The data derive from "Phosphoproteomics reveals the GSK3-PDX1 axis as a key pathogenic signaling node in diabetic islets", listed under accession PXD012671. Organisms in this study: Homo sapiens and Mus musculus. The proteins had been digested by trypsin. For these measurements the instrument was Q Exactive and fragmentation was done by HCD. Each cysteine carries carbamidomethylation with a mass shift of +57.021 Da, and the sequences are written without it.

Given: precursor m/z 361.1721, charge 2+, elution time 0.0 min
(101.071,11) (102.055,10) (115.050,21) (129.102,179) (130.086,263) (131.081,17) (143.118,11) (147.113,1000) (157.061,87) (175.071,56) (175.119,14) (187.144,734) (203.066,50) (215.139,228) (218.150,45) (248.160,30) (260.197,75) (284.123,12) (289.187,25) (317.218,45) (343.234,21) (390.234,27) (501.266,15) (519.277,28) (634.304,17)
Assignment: SDETAAK
Probability: 99%
Mods: none; Calculated monoisotopic mass: 720.3290 Da; Precursor error: +0.9 ppm; Share of listed intensity explained: 57%; Backbone bonds with an ion: 6 of 6; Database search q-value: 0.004; Protein: Heat shock protein beta-1 (HSPB1, P04792); Position in protein: 199-205; Organism: Homo sapiens; Stretches of unproven order: none
Peaks accounted for:
- 102.06: imm. E
- 129.10: y1-H2O
- 130.09: y1-NH3
- 147.11: y1
- 175.07: a2
- 203.07: b2
- 218.15: y2
- 289.19: y3
- 390.23: y4
- 501.27: y5-H2O
- 519.28: y5
- 634.30: y6